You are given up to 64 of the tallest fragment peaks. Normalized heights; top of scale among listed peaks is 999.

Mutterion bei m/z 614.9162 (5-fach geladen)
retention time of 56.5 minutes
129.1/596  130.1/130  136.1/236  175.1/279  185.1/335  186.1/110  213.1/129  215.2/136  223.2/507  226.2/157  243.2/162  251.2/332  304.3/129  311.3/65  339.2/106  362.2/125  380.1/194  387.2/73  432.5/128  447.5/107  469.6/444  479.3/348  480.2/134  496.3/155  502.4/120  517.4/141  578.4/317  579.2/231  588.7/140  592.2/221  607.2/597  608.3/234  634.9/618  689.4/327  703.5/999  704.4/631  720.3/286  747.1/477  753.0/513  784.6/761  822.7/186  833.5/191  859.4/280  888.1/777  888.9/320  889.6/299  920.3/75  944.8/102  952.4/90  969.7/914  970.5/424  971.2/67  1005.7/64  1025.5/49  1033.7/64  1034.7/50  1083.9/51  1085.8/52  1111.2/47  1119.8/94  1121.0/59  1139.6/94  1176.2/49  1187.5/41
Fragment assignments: 175.1 = y1 +R, 592.2 = y5, 432.5 = y7²⁺ +RD, 578.4 = y9²⁺ +YE, 634.9 = y10²⁺ +L, 753.0 = y12²⁺ +VH, 859.4 = y14²⁺ +NV, 888.1 = y15²⁺ +G, 969.7 = y16²⁺ +Y, 1033.7 = y17²⁺ +K, 1119.8 = y19²⁺ +GD, 1176.2 = y20²⁺ +L, 251.2 = b2 +HI, 380.1 = b3 +E, 479.3 = b4 +V, 607.2 = b5 +Q, 304.3 = b5²⁺, 720.3 = b6 +I, 1005.7 = b9 +LGD, 362.2 = b3-H2O, 223.2 = a2, 689.4 = y17³⁺ or y6-H2O, 703.5 = y11²⁺ or b6-NH3, 833.5 = b7 or b15²⁺, 136.1 = imm. Y, 480.2 = b4 iso1, 608.3 = b5 iso1
Sequence: HIEVQILGDKYGNVVHLYERDCSVQR 99%
Elemental formula: C134H212N40O41S
Backbone bonds with an ion: 16 of 25
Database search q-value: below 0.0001
Protein match: Pyruvate carboxylase (pc.L, A0A974D4L2)
Neutral mass: 3069.545 Da
Stretches of unproven order: H1-I2, G8-D9, N13-V14, V15-H16, Y18-E19, R20-D21, C22-Q25

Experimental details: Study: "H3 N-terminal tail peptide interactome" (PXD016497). The sample is from Xenopus laevis. Recorded for this sample: material: egg extract; extract: biotinylated H3.3 N-terminal tail peptide pull-down, streptavidin beads. For digestion, trypsin was used. Instrument: Orbitrap Fusion (fragmentation by HCD). Fragment masses are of low resolution, good to about 0.5 m/z.